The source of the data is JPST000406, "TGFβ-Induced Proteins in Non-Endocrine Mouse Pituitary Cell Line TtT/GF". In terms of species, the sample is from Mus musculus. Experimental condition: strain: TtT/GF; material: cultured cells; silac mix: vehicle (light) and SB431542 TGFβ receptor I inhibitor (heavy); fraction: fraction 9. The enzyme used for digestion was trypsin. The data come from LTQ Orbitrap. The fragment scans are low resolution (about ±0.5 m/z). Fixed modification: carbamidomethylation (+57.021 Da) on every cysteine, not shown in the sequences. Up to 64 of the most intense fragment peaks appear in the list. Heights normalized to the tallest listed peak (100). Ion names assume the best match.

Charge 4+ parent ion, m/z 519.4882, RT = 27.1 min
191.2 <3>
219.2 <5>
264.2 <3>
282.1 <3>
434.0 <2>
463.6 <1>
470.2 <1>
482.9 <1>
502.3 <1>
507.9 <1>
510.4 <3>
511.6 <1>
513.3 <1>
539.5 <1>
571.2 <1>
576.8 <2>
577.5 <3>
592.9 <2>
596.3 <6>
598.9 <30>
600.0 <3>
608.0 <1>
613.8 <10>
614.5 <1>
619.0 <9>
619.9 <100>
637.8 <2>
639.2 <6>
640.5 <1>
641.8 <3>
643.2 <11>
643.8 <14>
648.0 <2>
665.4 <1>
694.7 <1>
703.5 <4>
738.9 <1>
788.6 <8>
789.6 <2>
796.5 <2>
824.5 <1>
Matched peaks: 619.9: y17+++; 598.9: b17+++ or b6; 643.2: y18+++; 219.2: b2; 703.5: y12++; 282.1: y2; 191.2: a2
Interpretation: FAAGHDAEGSQSHVHFDEK[+6.0201], 0.99
Modified residues: a heavy SILAC label on K19; Chemical formula: C83[13C]6H125N27O31; Calculated mass: 2073.9236 Da; Precursor mass error: +0.0 ppm; Share of listed intensity explained: 61%; Backbone bonds with an ion: 4 of 18; Protein: Adipose-secreted signaling protein (Adissp, Q9D1K7); Protein positions: 17-35; Taxon: Mus musculus; Measured neutral mass: 2073.924 Da